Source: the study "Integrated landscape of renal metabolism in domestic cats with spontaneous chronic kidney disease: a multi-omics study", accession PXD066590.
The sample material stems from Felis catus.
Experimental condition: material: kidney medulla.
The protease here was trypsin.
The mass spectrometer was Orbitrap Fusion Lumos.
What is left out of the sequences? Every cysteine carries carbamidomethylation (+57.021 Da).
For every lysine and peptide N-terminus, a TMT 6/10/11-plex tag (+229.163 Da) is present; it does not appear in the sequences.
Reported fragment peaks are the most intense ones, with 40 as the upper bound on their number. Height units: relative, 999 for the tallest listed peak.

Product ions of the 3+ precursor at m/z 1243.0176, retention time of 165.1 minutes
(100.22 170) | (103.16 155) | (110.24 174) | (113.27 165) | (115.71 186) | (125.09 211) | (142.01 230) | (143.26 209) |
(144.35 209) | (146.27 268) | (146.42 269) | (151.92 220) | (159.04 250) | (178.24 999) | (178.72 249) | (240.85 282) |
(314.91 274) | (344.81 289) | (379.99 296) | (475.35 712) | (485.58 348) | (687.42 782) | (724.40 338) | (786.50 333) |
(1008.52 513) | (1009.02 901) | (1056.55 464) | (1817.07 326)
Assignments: b_16(2+) iso1 = 1009.02; y_4 = 687.42; y_2 = 475.35; b_16(2+) = 1008.52; b_17-NH3(2+) = 1056.55; y_5 = 786.50
Top candidate: ASLDRPFTSLETAFYSIVGLSSLGAQVPDVK (60%)